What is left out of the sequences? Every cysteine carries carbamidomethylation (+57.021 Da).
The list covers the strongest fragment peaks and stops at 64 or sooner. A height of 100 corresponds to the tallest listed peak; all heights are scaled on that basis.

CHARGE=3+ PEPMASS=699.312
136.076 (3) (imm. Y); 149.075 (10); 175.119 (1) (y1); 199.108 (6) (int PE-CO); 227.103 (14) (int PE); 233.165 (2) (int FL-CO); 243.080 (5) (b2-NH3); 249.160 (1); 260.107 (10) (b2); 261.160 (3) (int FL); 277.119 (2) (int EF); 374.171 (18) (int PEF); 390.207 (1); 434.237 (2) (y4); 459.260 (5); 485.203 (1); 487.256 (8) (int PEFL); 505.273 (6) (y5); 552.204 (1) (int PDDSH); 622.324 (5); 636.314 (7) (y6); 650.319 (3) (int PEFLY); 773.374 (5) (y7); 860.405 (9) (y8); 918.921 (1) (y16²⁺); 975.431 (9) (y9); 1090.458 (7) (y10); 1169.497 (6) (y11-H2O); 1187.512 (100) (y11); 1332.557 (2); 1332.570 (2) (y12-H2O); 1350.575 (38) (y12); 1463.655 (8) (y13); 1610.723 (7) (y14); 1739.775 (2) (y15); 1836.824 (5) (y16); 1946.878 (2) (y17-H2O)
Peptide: MQPEFLYPDDSHMASTAR, very high
PTMs: none
Formula: C90H134N24O30S2
Backbone bonds with an ion: 14 of 17
Precursor neutral mass: 2094.914 Da
Order not fixed by the main ion series: M1-Q2, S15-A17

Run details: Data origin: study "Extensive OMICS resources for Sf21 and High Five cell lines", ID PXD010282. Organisms in this study: Spodoptera frugiperda and Trichoplusia ni. Conditions of this sample: strain: High Five; material: cells; extract: tryptic peptides, high pH reversed-phase prefractionated; method: MaxQuant Andromeda peak list, HCD FTMS. Proteins were proteolysed with trypsin. Where isotope peaks gave a fragment's charge, it was converted to its singly charged m/z.